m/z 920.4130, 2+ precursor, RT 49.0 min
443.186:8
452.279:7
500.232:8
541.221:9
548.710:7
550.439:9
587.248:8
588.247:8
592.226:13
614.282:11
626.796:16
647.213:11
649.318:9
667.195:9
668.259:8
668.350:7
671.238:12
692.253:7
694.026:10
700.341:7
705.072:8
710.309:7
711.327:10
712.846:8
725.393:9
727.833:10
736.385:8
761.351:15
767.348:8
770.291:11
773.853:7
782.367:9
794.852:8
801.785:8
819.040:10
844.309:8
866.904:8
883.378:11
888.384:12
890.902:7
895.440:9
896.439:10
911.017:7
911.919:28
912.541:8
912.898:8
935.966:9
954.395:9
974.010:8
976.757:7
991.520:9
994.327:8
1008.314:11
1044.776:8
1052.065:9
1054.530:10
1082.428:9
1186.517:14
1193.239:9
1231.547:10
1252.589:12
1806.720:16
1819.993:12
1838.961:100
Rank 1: ADPLEQGAGDQGLMFGYA
How sure: toss-up
Observed mass: 1838.811 Da
Identified fragments: 1186.517 (y12), 1252.589 (b13), 711.327 (b7), 782.367 (b8), 588.247 (y5)

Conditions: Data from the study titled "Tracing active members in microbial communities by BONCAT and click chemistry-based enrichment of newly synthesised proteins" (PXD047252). Species in the dataset: Saccharomyces cerevisiae and Escherichia coli str. K-12 substr. W3110. Experimental condition: extract: newly synthesised protein eluate (amino acid-blocked streptavidin beads). Protein digestion was performed with trypsin. Acquired on Bruker Daltonics timsTOF series.